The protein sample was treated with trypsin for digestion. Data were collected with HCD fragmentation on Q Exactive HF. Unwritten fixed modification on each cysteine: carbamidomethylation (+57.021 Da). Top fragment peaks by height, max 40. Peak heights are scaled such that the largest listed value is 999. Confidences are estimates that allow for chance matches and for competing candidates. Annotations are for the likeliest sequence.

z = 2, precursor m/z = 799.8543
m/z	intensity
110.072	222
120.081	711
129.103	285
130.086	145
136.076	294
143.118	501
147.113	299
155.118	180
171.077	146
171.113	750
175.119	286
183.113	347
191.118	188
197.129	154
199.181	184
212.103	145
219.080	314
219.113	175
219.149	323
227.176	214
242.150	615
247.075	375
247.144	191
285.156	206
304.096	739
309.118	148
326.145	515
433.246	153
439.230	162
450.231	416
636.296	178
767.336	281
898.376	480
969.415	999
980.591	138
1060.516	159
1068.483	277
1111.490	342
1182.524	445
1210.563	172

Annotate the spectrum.
175.12 [y1+] | 450.23 [y4+] | 636.30 [y6+] | 767.34 [y7+] | 898.38 [y8+] | 969.42 [y9+] | 1068.48 [y10+] | 1182.52 [y11+] | 247.08 [b2+] | 304.10 [b3+] | 219.08 [a2+] | 285.16 [int GLN]

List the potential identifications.
DMGLNVAMMADSTSR (confident, 99%)

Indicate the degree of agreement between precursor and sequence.
The theoretical value, m/z 799.8522, yields a relative error of +2.6 ppm.

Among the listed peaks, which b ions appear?
b2 and b3.

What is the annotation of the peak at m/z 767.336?
m/z: 767.336 | Ion: y7+ | Description: the last 7 residues (MADSTSR), charge 1+